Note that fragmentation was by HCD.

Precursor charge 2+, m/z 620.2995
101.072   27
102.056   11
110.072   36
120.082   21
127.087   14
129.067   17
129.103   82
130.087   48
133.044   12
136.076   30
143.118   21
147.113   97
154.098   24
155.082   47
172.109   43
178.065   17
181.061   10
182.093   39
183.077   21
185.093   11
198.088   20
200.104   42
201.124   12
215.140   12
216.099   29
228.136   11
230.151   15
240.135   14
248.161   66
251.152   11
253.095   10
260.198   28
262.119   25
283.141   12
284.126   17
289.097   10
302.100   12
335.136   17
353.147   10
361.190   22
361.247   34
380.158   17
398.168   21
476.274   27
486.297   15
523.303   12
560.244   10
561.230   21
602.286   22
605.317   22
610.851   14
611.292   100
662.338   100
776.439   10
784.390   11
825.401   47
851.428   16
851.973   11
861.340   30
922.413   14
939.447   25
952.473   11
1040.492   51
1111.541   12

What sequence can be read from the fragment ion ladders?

Precursor m/z 620.2995 at 2+ works out to 1238.584 Da neutral mass.

y ladder (C-terminus first), start = water + proton (19.018):
y1 147.113: +128.095 = K
y2 248.161: +101.048 = T
y3 361.247: +113.086 = L/I
y4 476.274: +115.027 = D
y5 605.317: +129.043 = E
y6 662.338: +57.021 = G
y7 825.401: +163.063 = Y
y8 939.447: +114.046 = N
y9 1040.492: +101.045 = T
y10 1111.541: +71.049 = A
From: last y ion; to: whole peptide (MH+); difference: 128.05 = Q

QATNYGEDLTK is the matched peptide, and its calculated mass is 1238.578 Da. The masses do not tell L from I, so that choice is not read from the ladders.

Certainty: 99%
Peak identities: 101.07 a1, 102.06 immonium E, 129.10 y1-18, 130.09 y1-17, 136.08 immonium Y, 147.11 y1, 172.11 a2, 182.09 b2-18, 183.08 b2-17, 198.09 int(TN-18), 200.10 b2, 215.14 int(LT), 216.10 int(TN), 230.15 y2-18, 248.16 y2, 283.14 b3-18, 284.13 b3-17, 302.10 int(GED), 335.14 int(NYG), 361.25 y3, 398.17 b4-17, 476.27 y4, 560.24 b5-18, 561.23 b5-17, 605.32 y5, 611.29 precursor-18^2+, 662.34 y6, 825.40 y7, 861.34 b8-18, 922.41 y8-17, 939.45 y8, 1040.49 y9, 1111.54 y10